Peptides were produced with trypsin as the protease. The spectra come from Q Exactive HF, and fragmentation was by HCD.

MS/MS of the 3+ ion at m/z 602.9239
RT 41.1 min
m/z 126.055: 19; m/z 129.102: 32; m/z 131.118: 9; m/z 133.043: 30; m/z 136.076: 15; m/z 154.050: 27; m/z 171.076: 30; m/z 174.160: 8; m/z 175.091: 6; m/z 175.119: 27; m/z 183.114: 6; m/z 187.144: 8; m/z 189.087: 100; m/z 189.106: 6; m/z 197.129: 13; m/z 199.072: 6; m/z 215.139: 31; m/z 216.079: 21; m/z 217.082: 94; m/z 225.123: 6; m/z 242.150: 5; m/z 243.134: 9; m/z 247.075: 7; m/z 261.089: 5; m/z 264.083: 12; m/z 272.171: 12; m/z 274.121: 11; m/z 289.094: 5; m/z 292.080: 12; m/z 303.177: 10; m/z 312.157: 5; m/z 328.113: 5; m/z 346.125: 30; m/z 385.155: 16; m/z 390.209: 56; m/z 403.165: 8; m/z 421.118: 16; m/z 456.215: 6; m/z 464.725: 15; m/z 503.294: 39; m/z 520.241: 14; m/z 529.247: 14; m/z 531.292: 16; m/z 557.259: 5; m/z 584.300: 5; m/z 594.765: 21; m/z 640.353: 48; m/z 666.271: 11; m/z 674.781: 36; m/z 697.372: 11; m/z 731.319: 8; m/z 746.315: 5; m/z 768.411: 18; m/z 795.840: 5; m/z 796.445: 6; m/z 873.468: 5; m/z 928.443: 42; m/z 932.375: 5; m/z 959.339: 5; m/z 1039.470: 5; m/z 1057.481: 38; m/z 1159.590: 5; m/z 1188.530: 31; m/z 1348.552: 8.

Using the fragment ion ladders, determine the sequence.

The precursor's neutral mass is 1805.750 Da, given m/z 602.9239 and charge 3+.

y series, reading in from the C-terminus, initial value water plus a proton (19.018):
y1 175.119: +156.101 = R
y2 303.177: +128.058 = Q
y3 390.209: +87.032 = S
y4 503.294: +113.085 = L/I
y5 640.353: +137.059 = H
y6 768.411: +128.058 = Q
y7 928.443: +160.032 = C(+57.02)
y8 1057.481: +129.038 = E
y9 1188.530: +131.049 = M
y10 1348.552: +160.022 = C(+57.02)
Subtract the last y ion from the whole peptide (MH+): 458.21 = an unread stretch

b series, reading in from the N-terminus, initial value a proton (1.007):
b2 217.082: +216.075 = a gap that may be D + T, or E + S (this step gives no order)
b3 346.125: +129.043 = E

Across the two ladders, b 346.125 to the complement of y 1348.552: 113.09 = L/I

What the steps support is [216.075 Da]ELC[Carbamidomethyl]MEC[Carbamidomethyl]QHLSQR; they leave the rest open. L stands for leucine or isoleucine, which have the same mass.

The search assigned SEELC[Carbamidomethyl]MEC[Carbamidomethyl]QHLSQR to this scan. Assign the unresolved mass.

216.075: SE, 216.075 by calculation
Calculated mass 1805.749 Da; observed 1805.750 Da.

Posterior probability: 99%
Peak assignments: y1 175.119, y2 303.177, y3 390.209, y4 503.294, y5 640.353, y6 768.411, y7 928.443, y7^2 464.725, y8 1057.481, y8^2 529.247, y9 1188.530, y9^2 594.765, y10 1348.552, y10^2 674.781, y11^2 731.319, y12^2 795.840, b2 217.082, b3 346.125, y7-NH3^2 456.215, y8-H2O 1039.470, y8-H2O^2 520.241, y10-NH3^2 666.271, b2-H2O 199.072, b3-H2O 328.113, a2 189.087, internal EL-CO 215.139, internal EL-H2O 225.123, internal EL 243.134, internal ME 261.089, internal C[Carbamidomethyl]M-CO 264.083, internal LC[Carbamidomethyl] 274.121, internal C[Carbamidomethyl]Q 289.094, internal C[Carbamidomethyl]M 292.080, internal ELC[Carbamidomethyl]-H2O 385.155, internal ELC[Carbamidomethyl] 403.165, internal C[Carbamidomethyl]ME 421.118, C(cam) immonium 133.043